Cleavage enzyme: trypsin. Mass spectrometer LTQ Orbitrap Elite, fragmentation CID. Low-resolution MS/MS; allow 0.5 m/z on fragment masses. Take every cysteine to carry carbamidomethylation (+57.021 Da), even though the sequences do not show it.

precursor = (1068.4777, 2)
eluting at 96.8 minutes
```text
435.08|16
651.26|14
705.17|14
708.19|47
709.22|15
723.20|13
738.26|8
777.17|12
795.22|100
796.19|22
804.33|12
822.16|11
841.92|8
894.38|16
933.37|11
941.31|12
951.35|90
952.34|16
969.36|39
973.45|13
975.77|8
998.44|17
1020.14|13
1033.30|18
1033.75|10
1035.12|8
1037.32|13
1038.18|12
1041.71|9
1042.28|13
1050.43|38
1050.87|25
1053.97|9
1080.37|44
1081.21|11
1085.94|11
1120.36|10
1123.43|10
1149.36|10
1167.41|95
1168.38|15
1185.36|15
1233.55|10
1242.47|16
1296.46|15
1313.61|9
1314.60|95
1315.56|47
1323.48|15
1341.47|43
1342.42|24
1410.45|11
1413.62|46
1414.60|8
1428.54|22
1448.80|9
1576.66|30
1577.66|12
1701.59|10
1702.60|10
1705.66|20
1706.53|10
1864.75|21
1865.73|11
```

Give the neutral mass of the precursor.
The expression (m/z − 1.00728) × 2 evaluates to 2134.941 Da.

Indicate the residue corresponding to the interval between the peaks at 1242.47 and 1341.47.
A residue mass of 99.07, that of valine (V), matches the observed gap of 99.00.

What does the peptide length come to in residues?
The peptide is 19 residues long.

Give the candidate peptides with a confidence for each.
1. EGMIEYVFSEGVSGTDYPR [0.99]

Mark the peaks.
435.08 = y(3), 651.26 = y(5), 705.17 = b(6)-H2O, 708.19 = y(6), 709.22 = y(6) iso1, 723.20 = b(6), 777.17 = y(7)-H2O, 795.22 = y(7), 796.19 = y(7) iso1, 804.33 = b(7)-H2O, 822.16 = b(7), 894.38 = y(8), 933.37 = y(9)-H2O, 941.31 = a(8), 951.35 = y(9), 952.34 = y(9) iso1, 969.36 = b(8), 1080.37 = y(10), 1081.21 = y(10) iso1, 1167.41 = y(11), 1168.38 = y(11) iso1, 1185.36 = b(10), 1242.47 = b(11), 1296.46 = y(12)-H2O, 1314.60 = y(12), 1315.56 = y(12) iso1, 1323.48 = b(12)-H2O, 1341.47 = b(12), 1342.42 = b(12) iso1, 1410.45 = b(13)-H2O, 1413.62 = y(13), 1414.60 = y(13) iso1, 1428.54 = b(13), 1576.66 = y(14), 1577.66 = y(14) iso1, 1701.59 = b(16), 1702.60 = b(16) iso1, 1705.66 = y(15), 1706.53 = y(15) iso1, 1864.75 = b(17), 1865.73 = b(17) iso1

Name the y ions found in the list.
y3, y5, y6, y7, y8, y9, y10, y11, y12, y13, y14 and y15.

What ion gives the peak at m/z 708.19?
m/z 708.19: y(6), the last 6 residues (GTDYPR), charge 1+.

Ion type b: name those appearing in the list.
b6, b7, b8, b10, b11, b12, b13, b16 and b17.